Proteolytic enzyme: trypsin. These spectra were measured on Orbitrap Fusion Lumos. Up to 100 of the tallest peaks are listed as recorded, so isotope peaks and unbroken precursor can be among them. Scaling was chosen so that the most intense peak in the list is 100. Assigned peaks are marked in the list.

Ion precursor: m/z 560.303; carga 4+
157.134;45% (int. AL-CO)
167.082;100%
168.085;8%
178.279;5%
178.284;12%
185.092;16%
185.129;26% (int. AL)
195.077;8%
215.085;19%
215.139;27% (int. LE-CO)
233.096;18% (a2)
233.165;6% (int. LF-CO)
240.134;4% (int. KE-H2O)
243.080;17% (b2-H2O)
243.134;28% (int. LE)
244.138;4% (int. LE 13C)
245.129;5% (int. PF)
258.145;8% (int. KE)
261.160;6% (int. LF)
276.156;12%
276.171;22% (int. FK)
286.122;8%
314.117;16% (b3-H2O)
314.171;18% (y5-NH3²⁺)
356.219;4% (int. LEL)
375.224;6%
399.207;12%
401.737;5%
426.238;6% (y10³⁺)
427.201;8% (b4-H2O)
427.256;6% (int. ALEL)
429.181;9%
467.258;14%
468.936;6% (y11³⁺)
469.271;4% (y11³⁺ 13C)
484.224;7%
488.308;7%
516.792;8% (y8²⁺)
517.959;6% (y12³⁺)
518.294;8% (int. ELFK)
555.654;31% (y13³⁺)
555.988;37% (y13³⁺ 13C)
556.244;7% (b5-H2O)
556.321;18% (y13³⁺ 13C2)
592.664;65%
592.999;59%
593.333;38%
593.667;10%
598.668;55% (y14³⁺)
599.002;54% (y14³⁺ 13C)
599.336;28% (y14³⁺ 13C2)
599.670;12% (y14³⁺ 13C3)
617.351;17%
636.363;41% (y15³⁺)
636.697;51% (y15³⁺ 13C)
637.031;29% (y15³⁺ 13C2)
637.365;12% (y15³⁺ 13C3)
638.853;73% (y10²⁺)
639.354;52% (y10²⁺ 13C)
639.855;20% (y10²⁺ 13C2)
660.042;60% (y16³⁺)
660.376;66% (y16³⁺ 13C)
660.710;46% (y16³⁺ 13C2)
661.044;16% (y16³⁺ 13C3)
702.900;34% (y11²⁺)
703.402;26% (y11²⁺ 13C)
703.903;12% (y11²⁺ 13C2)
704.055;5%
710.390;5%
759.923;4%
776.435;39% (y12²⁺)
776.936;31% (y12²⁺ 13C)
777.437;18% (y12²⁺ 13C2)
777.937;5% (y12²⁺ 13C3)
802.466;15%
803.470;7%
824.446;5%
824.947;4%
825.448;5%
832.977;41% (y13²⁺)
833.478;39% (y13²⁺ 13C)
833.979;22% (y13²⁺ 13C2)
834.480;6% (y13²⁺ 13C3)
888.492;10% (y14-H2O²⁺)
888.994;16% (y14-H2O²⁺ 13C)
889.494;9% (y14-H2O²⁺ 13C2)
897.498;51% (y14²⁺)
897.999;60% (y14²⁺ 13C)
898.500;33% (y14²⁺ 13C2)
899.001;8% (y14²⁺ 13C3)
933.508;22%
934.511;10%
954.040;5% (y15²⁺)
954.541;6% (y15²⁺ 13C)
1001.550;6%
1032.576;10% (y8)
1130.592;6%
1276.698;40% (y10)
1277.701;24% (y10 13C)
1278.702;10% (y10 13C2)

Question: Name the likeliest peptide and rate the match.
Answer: EMALELFKPFIM[Oxidation]KELVQR
Conf.: 0.99
Also possible: none in contention

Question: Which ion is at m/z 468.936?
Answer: m/z 468.936 is y11³⁺: the last 11 residues (KPFIMKELVQR), charge 3+.

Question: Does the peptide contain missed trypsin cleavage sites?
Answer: The peptide has 1, after K13.

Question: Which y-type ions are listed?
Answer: y8, y10, y11, y12, y13, y14, y15 and y16.